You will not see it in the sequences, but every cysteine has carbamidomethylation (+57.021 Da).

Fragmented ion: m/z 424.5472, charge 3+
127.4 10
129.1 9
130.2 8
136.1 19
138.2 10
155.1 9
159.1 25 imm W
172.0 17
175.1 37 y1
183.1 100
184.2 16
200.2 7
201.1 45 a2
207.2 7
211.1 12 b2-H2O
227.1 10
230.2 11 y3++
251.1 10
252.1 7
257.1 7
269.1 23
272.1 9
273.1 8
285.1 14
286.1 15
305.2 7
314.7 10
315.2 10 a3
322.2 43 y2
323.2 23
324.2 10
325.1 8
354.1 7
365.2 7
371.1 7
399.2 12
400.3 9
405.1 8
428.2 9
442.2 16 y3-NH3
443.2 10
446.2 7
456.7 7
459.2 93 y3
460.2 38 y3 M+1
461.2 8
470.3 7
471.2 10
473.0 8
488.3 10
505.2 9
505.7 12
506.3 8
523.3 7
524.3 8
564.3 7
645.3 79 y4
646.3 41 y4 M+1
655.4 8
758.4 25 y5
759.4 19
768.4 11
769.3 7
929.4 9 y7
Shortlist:
#1 EVNGNLWHFR [very high, 99%]
Elemental formula: C58H82N18O15
Theoretical neutral mass: 1270.6207 Da
Error: -0.7 ppm
Bonds covered: 6 of 9
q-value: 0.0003
Source protein: Valine--tRNA ligase (valS, Q10YZ0)
Location: 198-207
Measured neutral mass: 1270.620 Da

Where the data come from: Sample source (organism): Trichodesmium erythraeum IMS101. Recorded for this sample: strain: IMS101. Proteins were digested with trypsin. The instrument in this experiment was Orbitrap Fusion. The fragment scans are low resolution (about ±0.5 m/z).